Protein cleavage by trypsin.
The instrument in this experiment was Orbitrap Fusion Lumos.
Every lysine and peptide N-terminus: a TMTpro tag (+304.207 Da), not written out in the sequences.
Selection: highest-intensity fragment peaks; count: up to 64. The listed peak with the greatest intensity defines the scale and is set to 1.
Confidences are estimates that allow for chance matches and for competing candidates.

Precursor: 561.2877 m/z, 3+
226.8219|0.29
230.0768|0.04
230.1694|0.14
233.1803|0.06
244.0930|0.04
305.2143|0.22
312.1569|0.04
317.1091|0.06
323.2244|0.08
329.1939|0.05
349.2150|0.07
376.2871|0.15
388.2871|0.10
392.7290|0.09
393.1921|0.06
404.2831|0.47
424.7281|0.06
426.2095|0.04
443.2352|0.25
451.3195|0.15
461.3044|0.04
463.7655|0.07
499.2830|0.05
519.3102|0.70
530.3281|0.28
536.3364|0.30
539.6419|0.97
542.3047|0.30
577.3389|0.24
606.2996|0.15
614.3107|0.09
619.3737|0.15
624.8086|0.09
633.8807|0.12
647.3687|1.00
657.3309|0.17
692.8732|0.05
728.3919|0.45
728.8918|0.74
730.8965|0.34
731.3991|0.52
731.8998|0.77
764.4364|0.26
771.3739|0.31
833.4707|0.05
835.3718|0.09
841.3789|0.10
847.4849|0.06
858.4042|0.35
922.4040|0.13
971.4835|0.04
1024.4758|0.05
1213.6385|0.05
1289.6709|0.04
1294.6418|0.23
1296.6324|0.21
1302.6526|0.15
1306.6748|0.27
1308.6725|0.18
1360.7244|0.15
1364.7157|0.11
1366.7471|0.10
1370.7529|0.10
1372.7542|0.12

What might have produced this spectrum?
VDQLSNDVNAM[+15.9949]R, high

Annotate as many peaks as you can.
393.1921 = y3, 606.2996 = y5, 835.3718 = y7, 922.4040 = y8, 404.2831 = b1, 519.3102 = b2, 647.3687 = b3, 847.4849 = b5, 1289.6709 = b9, 329.1939 = y3-CH4SO, 443.2352 = y4-CH4SO, 542.3047 = y5-CH4SO, 657.3309 = y6-CH4SO, 771.3739 = y7-CH4SO, 858.4042 = y8-CH4SO, 376.2871 = a1, 619.3737 = a3, 317.1091 = internal SND, 305.2143 = whole tag